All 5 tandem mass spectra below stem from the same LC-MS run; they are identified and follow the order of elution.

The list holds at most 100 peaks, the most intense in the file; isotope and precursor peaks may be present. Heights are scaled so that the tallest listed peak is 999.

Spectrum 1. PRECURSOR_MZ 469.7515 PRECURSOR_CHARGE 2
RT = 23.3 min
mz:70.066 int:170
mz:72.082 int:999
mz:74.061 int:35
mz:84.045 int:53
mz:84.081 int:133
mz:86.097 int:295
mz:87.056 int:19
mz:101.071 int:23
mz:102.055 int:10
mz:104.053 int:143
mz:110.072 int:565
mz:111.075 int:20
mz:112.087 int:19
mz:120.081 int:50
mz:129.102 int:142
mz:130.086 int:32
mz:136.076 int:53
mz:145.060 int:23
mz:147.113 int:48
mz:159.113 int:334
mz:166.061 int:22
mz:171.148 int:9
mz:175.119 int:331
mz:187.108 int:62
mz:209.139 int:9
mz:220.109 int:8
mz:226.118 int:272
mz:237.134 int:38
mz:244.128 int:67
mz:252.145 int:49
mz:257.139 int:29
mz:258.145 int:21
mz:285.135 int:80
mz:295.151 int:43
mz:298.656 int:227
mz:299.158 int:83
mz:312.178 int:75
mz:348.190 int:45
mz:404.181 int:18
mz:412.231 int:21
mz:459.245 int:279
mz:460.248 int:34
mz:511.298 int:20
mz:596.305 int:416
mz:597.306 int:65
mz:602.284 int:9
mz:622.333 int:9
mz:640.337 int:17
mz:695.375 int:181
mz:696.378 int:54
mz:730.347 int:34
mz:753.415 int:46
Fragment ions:
  175.12 y1+
  312.18 y2+
  459.25 y3+
  596.31 y4+
  298.66 y4++
  695.38 y5+
  348.19 y5++
  145.06 b2+
  244.13 b3+
  295.15 y2-NH3+
  226.12 b3-H2O+
  159.11 int SV-CO
  187.11 int SV
  209.14 int VH-CO
  237.13 int VH
  257.14 int HF-CO
  285.14 int HF
  72.08 immonium V
  110.07 immonium H
  112.09 immonium R-NH3
  120.08 immonium F
  111.08 immonium H isotope
  299.16 y4++ isotope
  460.25 y3+ isotope
  597.31 y4+ isotope
  696.38 y5+ isotope
Ranked matches:
1. GSVVHFHR	99%

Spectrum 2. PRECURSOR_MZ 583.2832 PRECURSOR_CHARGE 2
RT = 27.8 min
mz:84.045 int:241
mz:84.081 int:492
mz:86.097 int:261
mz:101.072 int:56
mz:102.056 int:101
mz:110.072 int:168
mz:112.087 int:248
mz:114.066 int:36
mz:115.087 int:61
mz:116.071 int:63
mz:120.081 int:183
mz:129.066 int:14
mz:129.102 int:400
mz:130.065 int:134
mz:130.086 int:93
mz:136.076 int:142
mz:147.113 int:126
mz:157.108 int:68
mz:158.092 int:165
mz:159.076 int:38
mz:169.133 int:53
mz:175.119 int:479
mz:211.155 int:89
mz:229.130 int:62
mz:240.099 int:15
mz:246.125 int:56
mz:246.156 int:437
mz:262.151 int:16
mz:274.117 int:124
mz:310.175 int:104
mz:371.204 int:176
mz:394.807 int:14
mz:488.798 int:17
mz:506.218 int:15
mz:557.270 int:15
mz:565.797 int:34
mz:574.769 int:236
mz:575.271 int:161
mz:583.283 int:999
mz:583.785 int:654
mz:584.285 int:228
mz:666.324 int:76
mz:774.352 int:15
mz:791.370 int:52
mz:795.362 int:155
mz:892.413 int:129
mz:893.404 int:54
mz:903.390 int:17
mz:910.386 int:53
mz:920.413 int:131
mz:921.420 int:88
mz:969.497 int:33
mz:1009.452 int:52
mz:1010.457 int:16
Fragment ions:
  175.12 y1+
  246.16 y2+
  666.32 y6+
  795.36 y7+
  910.39 y8+
  1009.45 y9+
  371.20 b3+
  557.27 b5+
  791.37 b7+
  920.41 b8+
  157.11 y1-H2O+
  158.09 y1-NH3+
  229.13 y2-NH3+
  774.35 b7-NH3+
  903.39 b8-NH3+
  892.41 a8+
  574.77 p-NH3++
  583.28 p++
  84.05 immonium E-H2O
  102.06 immonium E
  112.09 immonium R-NH3
  120.08 immonium F
  575.27 p-NH3++ isotope
  583.79 p++ isotope
  584.29 p++ 2nd isotope
  921.42 b8+ isotope
  1010.46 y9+ isotope
Ranked matches:
1. RVDEGFSEAR	99%

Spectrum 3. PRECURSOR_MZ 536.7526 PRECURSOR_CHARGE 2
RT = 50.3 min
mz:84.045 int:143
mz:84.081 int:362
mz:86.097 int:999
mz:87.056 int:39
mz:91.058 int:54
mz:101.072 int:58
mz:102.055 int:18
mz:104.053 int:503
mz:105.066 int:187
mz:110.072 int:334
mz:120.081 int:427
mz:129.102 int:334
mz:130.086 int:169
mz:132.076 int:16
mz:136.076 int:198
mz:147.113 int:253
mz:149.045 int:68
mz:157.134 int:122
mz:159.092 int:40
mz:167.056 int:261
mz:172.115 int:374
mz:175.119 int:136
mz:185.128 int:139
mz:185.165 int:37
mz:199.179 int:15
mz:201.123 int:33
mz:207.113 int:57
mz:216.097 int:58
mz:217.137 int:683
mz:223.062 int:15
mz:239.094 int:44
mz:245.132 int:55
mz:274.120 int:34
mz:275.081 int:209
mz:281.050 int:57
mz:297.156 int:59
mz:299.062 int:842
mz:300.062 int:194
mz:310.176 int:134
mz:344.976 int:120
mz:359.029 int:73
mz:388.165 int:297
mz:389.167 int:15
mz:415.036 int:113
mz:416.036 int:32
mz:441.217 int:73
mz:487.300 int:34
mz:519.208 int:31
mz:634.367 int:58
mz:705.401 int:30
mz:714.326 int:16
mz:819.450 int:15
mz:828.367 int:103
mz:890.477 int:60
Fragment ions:
  147.11 y1+
  310.18 y2+
  441.22 y3+
  714.33 y5+
  828.37 y6+
  245.13 b2+
  519.21 b4+
  129.10 y1-H2O+
  130.09 y1-NH3+
  217.14 a2+
  388.17 int LNC(+57.02)
  84.08 immonium K-NH3
  86.10 immonium L/I
  87.06 immonium N
  104.05 immonium M
  136.08 immonium Y
  389.17 int LNC(+57.02) isotope
Ranked matches:
1. MLNC(+57.02)LMYK	99%

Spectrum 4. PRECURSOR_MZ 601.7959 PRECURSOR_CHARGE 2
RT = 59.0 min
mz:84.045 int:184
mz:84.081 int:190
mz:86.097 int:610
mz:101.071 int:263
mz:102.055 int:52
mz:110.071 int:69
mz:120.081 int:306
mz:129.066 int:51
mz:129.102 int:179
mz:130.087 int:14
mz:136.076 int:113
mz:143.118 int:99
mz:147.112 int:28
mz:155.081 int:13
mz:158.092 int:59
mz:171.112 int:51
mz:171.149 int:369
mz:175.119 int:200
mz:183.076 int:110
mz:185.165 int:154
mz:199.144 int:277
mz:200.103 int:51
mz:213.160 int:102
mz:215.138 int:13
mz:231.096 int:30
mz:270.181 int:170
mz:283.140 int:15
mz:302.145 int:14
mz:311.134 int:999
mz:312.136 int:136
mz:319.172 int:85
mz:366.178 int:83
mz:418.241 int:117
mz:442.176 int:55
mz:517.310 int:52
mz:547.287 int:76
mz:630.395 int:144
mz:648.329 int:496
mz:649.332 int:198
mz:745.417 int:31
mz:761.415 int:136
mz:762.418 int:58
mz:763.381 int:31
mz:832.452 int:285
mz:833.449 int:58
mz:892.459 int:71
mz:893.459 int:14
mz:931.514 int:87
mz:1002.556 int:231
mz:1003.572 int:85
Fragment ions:
  175.12 y1+
  319.17 y3+
  418.24 y4+
  547.29 y5+
  648.33 y6+
  761.42 y7+
  892.46 y8+
  183.08 b2+
  311.13 b3+
  442.18 b4+
  158.09 y1-NH3+
  302.15 y3-NH3+
  84.05 a1+
  155.08 a2+
  283.14 a3+
  200.10 int AQ
  215.14 int IT
  231.10 int TE
  86.10 immonium L/I
  101.07 immonium Q
  102.06 immonium E
  312.14 b3+ isotope
  649.33 y6+ isotope
  762.42 y7+ isotope
  893.46 y8+ isotope
Ranked matches:
1. (-17.03)-QAQMITEVSGR	99%

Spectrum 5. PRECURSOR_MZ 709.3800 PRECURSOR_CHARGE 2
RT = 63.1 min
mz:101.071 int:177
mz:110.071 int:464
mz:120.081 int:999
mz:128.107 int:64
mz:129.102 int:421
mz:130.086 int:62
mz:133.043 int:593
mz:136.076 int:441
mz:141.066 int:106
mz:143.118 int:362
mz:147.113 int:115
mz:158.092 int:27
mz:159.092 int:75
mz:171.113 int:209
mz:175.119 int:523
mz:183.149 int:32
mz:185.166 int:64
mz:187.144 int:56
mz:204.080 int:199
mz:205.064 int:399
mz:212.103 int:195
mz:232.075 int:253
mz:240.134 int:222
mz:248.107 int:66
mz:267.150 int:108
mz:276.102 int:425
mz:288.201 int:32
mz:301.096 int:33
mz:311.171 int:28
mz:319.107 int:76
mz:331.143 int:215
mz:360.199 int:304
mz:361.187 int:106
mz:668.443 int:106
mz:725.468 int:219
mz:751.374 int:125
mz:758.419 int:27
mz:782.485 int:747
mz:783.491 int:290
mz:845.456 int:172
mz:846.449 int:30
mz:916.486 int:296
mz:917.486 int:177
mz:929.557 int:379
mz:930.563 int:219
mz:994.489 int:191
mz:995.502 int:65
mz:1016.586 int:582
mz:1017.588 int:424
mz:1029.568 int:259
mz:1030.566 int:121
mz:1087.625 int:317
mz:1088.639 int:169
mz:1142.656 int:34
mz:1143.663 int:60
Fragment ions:
  175.12 y1+
  288.20 y2+
  668.44 y6+
  725.47 y7+
  782.49 y8+
  929.56 y9+
  1016.59 y10+
  1087.63 y11+
  171.11 b2+
  331.14 b3+
  158.09 y1-NH3+
  143.12 a2+
  204.08 int AC(+57.02)-CO
  212.10 int GGP
  232.08 int AC(+57.02)
  301.10 int C(+57.02)AS-H2O
  319.11 int C(+57.02)AS
  120.08 immonium F
  133.04 immonium C(cam)
  783.49 y8+ isotope
  930.56 y9+ isotope
  1017.59 y10+ isotope
Ranked matches:
1. VAC(+57.02)ASFGGPIAVIR	90%

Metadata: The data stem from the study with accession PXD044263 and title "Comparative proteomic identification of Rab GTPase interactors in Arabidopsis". Derived from Arabidopsis thaliana. Experimental condition: strain: Col-0; material: roots; treatment: naphthyl acetic acid; dose: 5 µM; time: 3 days after treatment (17 days growth); medium: 0.3x Murashige and Skoog, 1% sucrose, liquid; extract: anti-GFP co-immunoprecipitation of crosslinked microsomes. Enzymatic digestion was performed using trypsin. The instrument was Q Exactive.